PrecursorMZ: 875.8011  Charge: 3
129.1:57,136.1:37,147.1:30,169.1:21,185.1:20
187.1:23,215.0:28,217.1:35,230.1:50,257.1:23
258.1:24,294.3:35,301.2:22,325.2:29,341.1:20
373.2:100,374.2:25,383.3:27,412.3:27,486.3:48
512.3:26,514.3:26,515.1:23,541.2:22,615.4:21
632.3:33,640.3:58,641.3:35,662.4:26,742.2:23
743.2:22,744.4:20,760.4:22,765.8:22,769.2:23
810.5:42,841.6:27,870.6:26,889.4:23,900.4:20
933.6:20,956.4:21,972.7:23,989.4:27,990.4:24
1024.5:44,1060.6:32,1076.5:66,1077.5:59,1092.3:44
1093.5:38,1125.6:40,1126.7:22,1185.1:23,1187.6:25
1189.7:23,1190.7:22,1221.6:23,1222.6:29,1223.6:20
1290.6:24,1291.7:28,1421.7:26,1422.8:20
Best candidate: MLQLPNLSLDPLTISTQQTQQQK (very high)
PTMs: none
Error: -1.1 ppm
Share of listed intensity explained: 40%
Bonds covered: 12 of 22
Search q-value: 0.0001
From protein: Ubiquitin-associated protein 2 isoform X1 (ubap2.S, A0A8J0U316)
Location: 519-541
Fragment ions:
ion	m/z
y_1+	147.1
y_5+	632.3
y_6+	760.4
y_8+	989.4
y_9+	1076.5
y_10+	1189.7
y_11+	1290.6
b_3+	373.2
b_3++	187.1
b_4+	486.3
b_7+	810.5
b_10+	1125.6
b_11+	1222.6
b_17++	933.6
y_1-H2O+	129.1
y_2-H2O+	257.1
y_4-NH3+	514.3
y_5-NH3+	615.4
a_2+	217.1
b_3+ iso1	374.2
b_10+ iso1	1126.7
y_10+ iso1	1190.7
b_11+ iso1	1223.6

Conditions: Species of origin: Xenopus laevis. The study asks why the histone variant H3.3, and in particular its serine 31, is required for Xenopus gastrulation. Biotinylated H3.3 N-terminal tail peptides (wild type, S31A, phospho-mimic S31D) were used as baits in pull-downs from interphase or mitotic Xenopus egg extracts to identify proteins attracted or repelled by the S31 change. Experimental condition: material: egg extract; extract: biotinylated H3.3 N-terminal tail peptide pull-down, streptavidin beads. Digestion enzyme: trypsin. Precursors were fragmented using HCD; instrument: Orbitrap Fusion. Fragments were measured at unit resolution, so match them within 0.5 m/z.